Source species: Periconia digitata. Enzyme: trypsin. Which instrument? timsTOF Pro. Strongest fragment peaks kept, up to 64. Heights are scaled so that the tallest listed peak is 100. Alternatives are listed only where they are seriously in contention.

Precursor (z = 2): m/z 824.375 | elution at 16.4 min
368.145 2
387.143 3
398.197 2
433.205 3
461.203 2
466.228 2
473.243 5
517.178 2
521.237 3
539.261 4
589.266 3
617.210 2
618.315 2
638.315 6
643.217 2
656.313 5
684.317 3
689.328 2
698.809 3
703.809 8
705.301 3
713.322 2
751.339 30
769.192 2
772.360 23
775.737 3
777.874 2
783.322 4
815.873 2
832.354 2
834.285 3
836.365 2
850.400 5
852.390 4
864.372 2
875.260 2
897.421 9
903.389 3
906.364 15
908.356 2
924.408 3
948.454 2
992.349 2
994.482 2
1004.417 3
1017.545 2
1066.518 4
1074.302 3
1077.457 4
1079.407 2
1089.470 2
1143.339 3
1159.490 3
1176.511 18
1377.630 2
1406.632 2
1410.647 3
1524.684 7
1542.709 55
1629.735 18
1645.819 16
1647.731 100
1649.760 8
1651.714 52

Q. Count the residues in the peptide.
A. The peptide has 15 residues.

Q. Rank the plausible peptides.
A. LQETPDNVPDGQTPH
Certainty: near certain, 99%
Close rivals: none close

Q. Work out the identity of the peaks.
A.
m/z 751.339: y7
m/z 1176.511: y11
m/z 897.421: b8
m/z 703.809: y13++
m/z 850.400: y8
m/z 539.261: y5
m/z 1159.490: y11-NH3
m/z 684.317: b6
m/z 521.237: y5-H2O
m/z 994.482: b9
m/z 815.873: precursor-NH3++
m/z 1406.632: y13
m/z 1377.630: b13-H2O

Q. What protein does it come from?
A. DNA helicase (PDIGIT_LOCUS8441, A0A9W4XRY6), residues 474 to 488.